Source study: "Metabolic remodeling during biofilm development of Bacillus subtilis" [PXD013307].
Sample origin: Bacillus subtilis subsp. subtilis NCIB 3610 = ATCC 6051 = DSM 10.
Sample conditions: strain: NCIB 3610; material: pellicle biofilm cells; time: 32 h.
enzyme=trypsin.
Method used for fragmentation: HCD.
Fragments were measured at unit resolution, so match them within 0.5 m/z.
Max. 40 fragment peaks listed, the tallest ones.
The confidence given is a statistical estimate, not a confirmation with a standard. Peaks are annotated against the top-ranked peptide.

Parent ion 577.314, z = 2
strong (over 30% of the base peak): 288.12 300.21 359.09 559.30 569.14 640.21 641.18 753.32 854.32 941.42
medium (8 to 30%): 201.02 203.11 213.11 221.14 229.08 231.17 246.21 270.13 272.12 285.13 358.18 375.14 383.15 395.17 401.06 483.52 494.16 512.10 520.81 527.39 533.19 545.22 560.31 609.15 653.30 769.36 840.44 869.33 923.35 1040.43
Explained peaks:
- y(6), 640.21
- y(5), 569.14
- y(7), 753.32
- y(8), 854.32
- y(6) iso1, 641.18
- b(3), 300.21
- b(4)-H2O, 383.15
- y(5)++, 285.13
- y(4), 512.10
- b(4), 401.06
- y(4)-H2O, 494.16
- y(3), 375.14
- y(10)++, 520.81
- y(10), 1040.43
- a(3), 272.12
- y(2)-NH3, 229.08
- y(2), 246.21
Call: LGETIAGHEVK
Estimated probability: 99%
Other possibilities: none
Mods: none | Chemical formula: C50H84N14O17 | Calculated mass: 1152.6139 Da | Explained intensity: 50% | Bond coverage: 8 of 10 | Source protein: Dihydroxy-acid dehydratase (ilvD, P51785) | Protein positions: 350-360 | Precursor neutral mass: 1152.613 Da | Residues whose order the peaks leave open: G2-E3, V10-K11